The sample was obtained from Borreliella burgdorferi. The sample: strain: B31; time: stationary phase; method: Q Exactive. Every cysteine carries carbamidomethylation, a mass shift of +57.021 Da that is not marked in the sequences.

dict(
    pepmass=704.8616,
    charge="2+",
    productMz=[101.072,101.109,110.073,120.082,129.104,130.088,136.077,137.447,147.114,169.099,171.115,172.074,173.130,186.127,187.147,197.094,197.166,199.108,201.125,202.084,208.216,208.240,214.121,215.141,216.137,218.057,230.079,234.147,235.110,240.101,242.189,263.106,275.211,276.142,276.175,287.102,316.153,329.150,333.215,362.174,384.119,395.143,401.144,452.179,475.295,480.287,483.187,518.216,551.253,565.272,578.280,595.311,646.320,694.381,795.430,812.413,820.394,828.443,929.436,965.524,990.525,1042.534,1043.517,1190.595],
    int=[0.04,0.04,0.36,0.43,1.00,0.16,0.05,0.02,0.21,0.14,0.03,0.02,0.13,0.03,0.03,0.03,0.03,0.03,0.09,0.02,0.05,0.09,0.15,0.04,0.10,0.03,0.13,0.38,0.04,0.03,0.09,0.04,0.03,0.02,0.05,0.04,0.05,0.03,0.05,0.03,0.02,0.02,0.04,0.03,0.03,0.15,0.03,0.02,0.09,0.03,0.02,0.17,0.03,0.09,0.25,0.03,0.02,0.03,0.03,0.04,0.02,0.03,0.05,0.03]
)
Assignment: VNDN[+0.9840]GITVDFVSK
Chance of being right: 80%
Runners-up: VNDNGITVDFVSK with an M+1 precursor (15%)
Precursor neutral mass: 1407.709 Da
Peak assignments (top candidate): imm. K 101.11 | imm. F 120.08 | y1-H2O 129.10 | y1-NH3 130.09 | y1 147.11 | int. GI 171.12 | int. TV-CO 173.13 | a2 186.13 | int. IT-CO 187.15 | b2-NH3 197.09 | int. TV 201.13 | int. ND-CO 202.08 | b2 214.12 | int. IT 215.14 | y2-H2O 216.14 | int. ND 230.08 | y2 234.15 | int. DF-CO 235.11 | int. DF 263.11 | int. TVD 316.15 | b3 329.15 | y3 333.22 | int. VDF 362.17 | y4 480.29 | b5-H2O 483.19 | y5-NH3 578.28 | y5 595.31 | y12-H2O 2+ 646.32 | y6 694.38 | y7 795.43 | b9 929.44 | y9 965.52